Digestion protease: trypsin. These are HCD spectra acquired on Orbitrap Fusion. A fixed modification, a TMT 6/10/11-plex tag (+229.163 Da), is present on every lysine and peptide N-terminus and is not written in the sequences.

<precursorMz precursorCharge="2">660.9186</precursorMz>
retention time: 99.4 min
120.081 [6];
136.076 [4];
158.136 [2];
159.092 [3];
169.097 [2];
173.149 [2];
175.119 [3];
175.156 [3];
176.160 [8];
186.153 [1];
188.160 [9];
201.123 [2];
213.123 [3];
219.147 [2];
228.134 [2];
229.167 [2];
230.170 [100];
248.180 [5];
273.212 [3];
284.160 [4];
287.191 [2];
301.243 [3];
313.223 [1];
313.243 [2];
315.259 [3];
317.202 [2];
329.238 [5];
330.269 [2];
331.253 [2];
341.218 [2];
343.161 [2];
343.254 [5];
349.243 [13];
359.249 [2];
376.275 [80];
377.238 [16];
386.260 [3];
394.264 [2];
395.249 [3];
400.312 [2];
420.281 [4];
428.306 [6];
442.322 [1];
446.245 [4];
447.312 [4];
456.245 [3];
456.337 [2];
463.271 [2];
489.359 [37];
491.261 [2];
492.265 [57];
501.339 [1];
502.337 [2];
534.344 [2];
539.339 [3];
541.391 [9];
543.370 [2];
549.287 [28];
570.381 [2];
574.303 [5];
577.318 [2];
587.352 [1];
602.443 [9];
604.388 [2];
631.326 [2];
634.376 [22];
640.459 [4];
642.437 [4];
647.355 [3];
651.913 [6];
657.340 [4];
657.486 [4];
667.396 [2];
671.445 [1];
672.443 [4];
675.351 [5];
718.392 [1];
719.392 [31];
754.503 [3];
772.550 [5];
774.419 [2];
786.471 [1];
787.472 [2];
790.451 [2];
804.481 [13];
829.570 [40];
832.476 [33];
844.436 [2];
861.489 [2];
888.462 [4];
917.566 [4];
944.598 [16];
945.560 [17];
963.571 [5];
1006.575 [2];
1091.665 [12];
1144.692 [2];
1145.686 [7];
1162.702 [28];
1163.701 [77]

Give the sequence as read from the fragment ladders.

The precursor's neutral mass is 1319.823 Da, given m/z 660.9186 and charge 2+.

For the y series, read from the C-terminus and start from water plus a proton (19.018):
y1 376.275: +357.257 = K(+229.16)
y2 489.359: +113.084 = L/I
y3 602.443: +113.084 = L/I
y5 772.550: +170.107 = a mass that would fit A + V, or G + L/I
y6 829.570: +57.020 = G
y7 944.598: +115.028 = D
How far from the last y ion to MH+? 376.23 = F with the terminal +229.16

Here is the b series, read from the N-terminus and starting from a proton (1.007):
b1 377.238: +376.231 = F with the terminal +229.16
b2 492.265: +115.027 = D
b3 549.287: +57.022 = G
b5 719.392: +170.105 = a mass that would fit A + V, or G + L/I
b6 832.476: +113.084 = L/I
b7 945.560: +113.084 = L/I
Taking water and the last b ion from MH+ leaves 357.26 = K(+229.16)

What the steps support is FDG{170.105}LLK; they leave the rest open. Read L as L or I.

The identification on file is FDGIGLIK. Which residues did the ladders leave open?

IG accounts for the 170.105 gap (calc. 170.106).
Peptide mass: 1319.822 Da (calculated).

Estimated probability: 98%
What each peak is: {"120.081": "Imm-F", "228.134": "int(GIG)", "230.170": "cleaved tag", "341.218": "int(GIGL)", "343.161": "int(DGIG)", "349.243": "a1", "359.249": "y1-NH3", "376.275": "y1", "377.238": "b1", "489.359": "y2", "492.265": "b2", "549.287": "b3", "602.443": "y3", "642.437": "y4-NH3", "651.913": "precursor-H2O²⁺", "719.392": "b5", "772.550": "y5", "804.481": "a6", "829.570": "y6", "832.476": "b6", "917.566": "a7", "944.598": "y7", "945.560": "b7"}